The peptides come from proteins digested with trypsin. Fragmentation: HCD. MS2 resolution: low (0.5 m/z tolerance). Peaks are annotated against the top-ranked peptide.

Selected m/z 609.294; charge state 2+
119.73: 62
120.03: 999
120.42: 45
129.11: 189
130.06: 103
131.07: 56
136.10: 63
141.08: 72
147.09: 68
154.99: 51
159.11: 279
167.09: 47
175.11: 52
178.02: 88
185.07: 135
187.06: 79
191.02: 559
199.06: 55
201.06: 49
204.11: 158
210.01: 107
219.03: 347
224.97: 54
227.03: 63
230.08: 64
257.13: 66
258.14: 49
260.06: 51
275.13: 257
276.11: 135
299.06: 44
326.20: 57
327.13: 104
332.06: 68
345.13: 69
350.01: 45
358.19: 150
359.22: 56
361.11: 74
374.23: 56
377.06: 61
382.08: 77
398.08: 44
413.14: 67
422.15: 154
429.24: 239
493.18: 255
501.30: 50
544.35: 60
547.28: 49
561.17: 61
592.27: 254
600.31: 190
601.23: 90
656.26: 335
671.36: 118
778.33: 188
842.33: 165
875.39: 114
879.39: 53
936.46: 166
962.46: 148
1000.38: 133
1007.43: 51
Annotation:
- 120.03: F immonium
- 129.11: y1-18
- 147.09: y1
- 159.11: b1
- 257.13: y2-18
- 275.13: y2
- 327.13: y6-18^2
- 374.23: y3
- 382.08: b4-18
- 429.24: y8-18^2
- 547.28: b5
- 671.36: y6
- 875.39: y8
- 962.46: y9
Best hit: [Carbamyl]-DPSGFAPEVQK (85%)
Modifications: carbamylation on the N-terminus | Intensity explained: 34% | Bond coverage: 7 of 10 | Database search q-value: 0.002